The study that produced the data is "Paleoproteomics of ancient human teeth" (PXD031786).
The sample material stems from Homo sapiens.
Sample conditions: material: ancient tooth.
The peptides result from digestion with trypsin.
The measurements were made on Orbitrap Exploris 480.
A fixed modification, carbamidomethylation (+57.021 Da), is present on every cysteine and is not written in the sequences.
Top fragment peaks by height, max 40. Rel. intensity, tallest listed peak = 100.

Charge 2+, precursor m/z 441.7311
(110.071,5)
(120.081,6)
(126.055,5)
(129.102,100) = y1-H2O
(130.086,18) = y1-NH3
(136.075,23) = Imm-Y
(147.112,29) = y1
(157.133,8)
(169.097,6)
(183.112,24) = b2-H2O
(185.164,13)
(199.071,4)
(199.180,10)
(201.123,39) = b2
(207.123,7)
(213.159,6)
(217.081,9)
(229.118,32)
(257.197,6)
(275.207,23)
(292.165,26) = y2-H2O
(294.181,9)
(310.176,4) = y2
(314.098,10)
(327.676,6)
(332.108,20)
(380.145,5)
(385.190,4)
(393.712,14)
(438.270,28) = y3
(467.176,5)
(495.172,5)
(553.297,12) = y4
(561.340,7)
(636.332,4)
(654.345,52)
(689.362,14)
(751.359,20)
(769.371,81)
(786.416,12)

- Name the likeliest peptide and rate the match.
  TVEDKYK (98%)

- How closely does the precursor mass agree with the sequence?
  The calculated m/z is 441.7320, so the error is -2.0 ppm.

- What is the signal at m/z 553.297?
  m/z 553.297: y4, the last 4 residues (DKYK), charge 1+.